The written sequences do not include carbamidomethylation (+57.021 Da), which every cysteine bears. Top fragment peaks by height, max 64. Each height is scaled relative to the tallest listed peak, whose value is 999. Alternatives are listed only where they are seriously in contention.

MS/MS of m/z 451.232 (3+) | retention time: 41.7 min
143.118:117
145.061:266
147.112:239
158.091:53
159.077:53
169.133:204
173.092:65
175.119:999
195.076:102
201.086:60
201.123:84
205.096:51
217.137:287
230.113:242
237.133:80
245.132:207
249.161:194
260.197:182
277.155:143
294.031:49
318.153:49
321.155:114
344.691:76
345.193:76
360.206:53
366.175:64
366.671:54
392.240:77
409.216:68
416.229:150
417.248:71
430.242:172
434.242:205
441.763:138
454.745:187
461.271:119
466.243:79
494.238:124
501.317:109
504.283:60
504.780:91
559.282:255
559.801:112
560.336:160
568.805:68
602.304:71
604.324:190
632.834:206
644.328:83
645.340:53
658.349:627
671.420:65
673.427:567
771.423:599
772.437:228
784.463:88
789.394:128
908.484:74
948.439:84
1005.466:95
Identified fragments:
771.423,y7+
145.061,b2+
147.112,y1+
632.834,y12++
604.324,y11++
454.745,y8++
260.197,y2+
559.801,y10-H2O++
908.484,y8+
568.805,y10++
366.175,internal EVH
504.283,y9++
Possible peptides: {"SGAEVHPEGVELK": "secure"}
Mods: none | Elemental formula: C58H94N16O21 | Calculated mass: 1350.6779 Da | Share of listed intensity explained: 24% | Cleavages seen: 8 of 12 | Protein match: Prolactin regulatory element-binding protein (Preb, G3GXS8) | Species: Cricetulus griseus

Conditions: The sample analysed here came from Cricetulus griseus. Conditions of this sample: strain: CHO-K1 (monoclonal antibody producing); material: cells; medium: SFM-II; treatment: 37 °C (no shift). Enzyme used for proteolysis: trypsin. Mass spectrometer: Orbitrap Eclipse. Fragmentation method: HCD.